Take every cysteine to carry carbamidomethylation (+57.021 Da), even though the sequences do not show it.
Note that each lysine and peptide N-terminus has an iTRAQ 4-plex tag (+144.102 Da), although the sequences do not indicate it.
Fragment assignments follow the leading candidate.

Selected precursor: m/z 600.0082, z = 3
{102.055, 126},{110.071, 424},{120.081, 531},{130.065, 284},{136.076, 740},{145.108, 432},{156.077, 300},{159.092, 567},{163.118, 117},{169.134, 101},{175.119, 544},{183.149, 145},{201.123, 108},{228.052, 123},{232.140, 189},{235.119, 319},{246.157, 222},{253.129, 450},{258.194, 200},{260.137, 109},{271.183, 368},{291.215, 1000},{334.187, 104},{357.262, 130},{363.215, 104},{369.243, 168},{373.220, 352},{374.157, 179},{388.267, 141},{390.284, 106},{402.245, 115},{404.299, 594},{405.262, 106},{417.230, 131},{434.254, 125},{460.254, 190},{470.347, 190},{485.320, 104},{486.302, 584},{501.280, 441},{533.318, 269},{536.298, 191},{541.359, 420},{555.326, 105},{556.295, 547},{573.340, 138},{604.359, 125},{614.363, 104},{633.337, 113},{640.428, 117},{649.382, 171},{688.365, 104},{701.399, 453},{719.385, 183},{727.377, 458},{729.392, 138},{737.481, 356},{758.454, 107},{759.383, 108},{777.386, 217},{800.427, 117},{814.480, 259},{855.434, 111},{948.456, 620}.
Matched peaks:
110.071  immonium H
120.081  immonium F
145.108  tag ion
258.194  b1
271.183  y3++
291.215  y1
334.187  int PVH
369.243  y5++
404.299  y2
405.262  b2
533.318  b3
541.359  y3
604.359  b4
640.428  y4
719.385  b5
737.481  y5
948.456  b7
Peptide call: LFQADNDLPVHLK (0.99)
Modified residues: only the fixed ones
Formula: C77[13C]6H132N20[15N]2O22
Monoisotopic mass: 1797.0029 Da
Error: -0.0 ppm
Bond coverage: 11 of 12
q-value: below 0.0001
Protein match: Cytochrome c oxidase subunit 7A1, mitochondrial (Cox7a1, P56392)
Taxon: Mus musculus
Neutral mass: 1797.003 Da
Order not shown by the fragments: N6-D7

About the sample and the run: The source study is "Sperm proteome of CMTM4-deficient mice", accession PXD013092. The sample comes from Mus musculus. Conditions of this sample: material: sperm; itraq mix: Cmtm4 knockout and wild type. Digest: trypsin. Analysis was carried out on Q Exactive.